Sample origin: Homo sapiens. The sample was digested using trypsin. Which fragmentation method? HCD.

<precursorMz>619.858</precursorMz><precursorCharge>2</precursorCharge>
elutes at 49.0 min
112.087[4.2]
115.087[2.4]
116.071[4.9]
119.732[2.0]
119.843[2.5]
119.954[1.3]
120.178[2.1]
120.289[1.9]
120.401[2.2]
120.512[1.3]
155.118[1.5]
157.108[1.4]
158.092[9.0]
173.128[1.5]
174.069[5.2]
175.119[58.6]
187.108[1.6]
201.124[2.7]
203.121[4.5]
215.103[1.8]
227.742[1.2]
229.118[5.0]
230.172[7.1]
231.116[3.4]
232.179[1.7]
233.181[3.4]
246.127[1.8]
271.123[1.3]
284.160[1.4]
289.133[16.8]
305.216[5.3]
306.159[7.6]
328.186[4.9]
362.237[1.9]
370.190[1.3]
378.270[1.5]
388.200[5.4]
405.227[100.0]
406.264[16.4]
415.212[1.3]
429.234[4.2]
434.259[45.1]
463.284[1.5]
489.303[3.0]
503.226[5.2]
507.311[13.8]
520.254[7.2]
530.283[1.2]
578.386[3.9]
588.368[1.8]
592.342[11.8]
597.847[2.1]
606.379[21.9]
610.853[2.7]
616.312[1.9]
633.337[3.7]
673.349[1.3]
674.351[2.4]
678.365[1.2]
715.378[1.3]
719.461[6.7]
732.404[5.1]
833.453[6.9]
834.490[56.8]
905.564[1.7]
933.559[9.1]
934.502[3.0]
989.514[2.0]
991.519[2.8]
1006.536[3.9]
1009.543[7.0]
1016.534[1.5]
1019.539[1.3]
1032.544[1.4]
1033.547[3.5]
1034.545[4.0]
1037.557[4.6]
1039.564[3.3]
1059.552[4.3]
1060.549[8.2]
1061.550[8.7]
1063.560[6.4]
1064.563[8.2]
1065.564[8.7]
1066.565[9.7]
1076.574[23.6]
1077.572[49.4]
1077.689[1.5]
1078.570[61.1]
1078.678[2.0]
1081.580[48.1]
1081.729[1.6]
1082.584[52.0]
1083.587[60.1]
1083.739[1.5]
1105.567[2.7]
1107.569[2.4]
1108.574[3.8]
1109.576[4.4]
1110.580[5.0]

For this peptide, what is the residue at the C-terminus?
It is arginine (R).

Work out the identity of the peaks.
y(3) = 405.227 | y(1) = 175.119 | b(5) = 834.490 | b(3) = 606.379 | y(2)-NH3 = 289.133 | b(1) = 406.264 | b(2) = 507.311 | b(6) = 933.559 | y(1)-NH3 = 158.092 | y(2) = 306.159 | y(4) = 520.254 | y(7) = 833.453 | b(4) = 719.461 | y(3)-NH3 = 388.200 | whole tag = 305.216 | y(4)-NH3 = 503.226 | y(6) = 732.404 | internal VLD = 328.186 | internal TVLD = 429.234 | imm. R-NH3 = 112.087 | a(3) = 578.386 | y(5) = 633.337 | b(2)-H2O = 489.303 | p-H2O^2+ = 610.853 | y(5)-NH3 = 616.312 | b(3)-H2O = 588.368 | a(6) = 905.564 | a(1) = 378.270 | y(1)-H2O = 157.108 | y(6)-NH3 = 715.378

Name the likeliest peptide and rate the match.
(tmtpro)-TTVLDVMR
Confidence in the match: 99%
Other possibilities: nothing close